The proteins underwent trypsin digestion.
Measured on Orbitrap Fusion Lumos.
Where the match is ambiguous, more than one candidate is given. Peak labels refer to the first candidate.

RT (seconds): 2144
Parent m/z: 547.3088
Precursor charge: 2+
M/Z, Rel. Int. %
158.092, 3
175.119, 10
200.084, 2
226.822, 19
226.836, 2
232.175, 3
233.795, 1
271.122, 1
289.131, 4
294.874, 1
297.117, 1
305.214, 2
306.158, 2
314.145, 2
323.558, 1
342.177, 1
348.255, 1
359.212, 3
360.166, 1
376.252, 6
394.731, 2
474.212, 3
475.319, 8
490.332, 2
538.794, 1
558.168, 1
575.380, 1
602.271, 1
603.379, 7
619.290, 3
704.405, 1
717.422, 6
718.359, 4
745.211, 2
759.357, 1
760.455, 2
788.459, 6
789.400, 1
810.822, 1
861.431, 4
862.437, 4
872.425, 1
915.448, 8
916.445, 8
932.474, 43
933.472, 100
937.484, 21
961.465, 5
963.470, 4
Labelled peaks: 175.119 (y1+ +R), 306.158 (y2+ +M), 718.359 (y6+), 376.252 (b1+ +(+304.21)-A), 475.319 (b2+ +V), 603.379 (b3+ +Q), 717.422 (b4+ +N), 788.459 (b5+ +A), 158.092 (y1-NH3+), 289.131 (y2-NH3+), 360.166 (y3-NH3+), 474.212 (y4-NH3+), 602.271 (y5-NH3+), 348.255 (a1+), 575.380 (a3+), 538.794 (precursor-NH3++), 314.145 (internal QNA), 342.177 (internal VQN), 305.214 (intact tag)
Peptide matches: {"(+304.21)-AVQNAMR": "99%"}
Molecular formula: C39[13C]7H81N13[15N]2O13S; Calculated mass: 1092.6035 Da; Precursor error: -0.4 ppm; Share of listed intensity explained: 22%; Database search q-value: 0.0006; Measured neutral mass: 1092.603 Da